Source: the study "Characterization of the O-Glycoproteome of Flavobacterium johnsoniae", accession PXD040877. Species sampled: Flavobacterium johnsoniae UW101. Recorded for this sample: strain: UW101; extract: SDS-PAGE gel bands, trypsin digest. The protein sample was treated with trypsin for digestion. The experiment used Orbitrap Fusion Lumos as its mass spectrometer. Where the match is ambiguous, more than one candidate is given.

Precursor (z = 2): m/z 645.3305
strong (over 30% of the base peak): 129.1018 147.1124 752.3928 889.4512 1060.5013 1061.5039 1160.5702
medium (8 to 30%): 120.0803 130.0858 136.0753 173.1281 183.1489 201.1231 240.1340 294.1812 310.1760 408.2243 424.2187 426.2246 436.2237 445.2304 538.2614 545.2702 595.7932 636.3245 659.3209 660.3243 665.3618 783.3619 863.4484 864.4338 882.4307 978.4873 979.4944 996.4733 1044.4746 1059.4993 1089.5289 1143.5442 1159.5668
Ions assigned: 147.1124 y1 +K; 294.1812 y2 +F; 408.2243 y3 +N; 665.3618 y6 +GTV; 752.3928 y7 +S; 889.4512 y8 +H; 445.2304 y8^2; 1089.5289 y10 +GE(+14.02); 545.2702 y10^2; 595.7932 y11^2 +T; 201.1231 b2 +VT; 538.2614 b5 +GE(+14.02)H; 783.3619 b8 +SGT; 882.4307 b9 +V; 996.4733 b10 +N; 1143.5442 b11 +F; 129.1018 y1-H2O; 130.0858 y1-NH3; 436.2237 y8-H2O^2; 240.1340 b3-H2O; 173.1281 a2; 636.3245 precursor-H2O^2; 120.0803 imm(F)
Ranked matches:
1) VTGE(+14.02)HSGTVNFK	probable
PTMs: methylation on E4
Molecular formula: C56H88N16O19
Bonds covered: 9 of 11
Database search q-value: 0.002
Species: Flavobacterium johnsoniae
Neutral mass: 1288.646 Da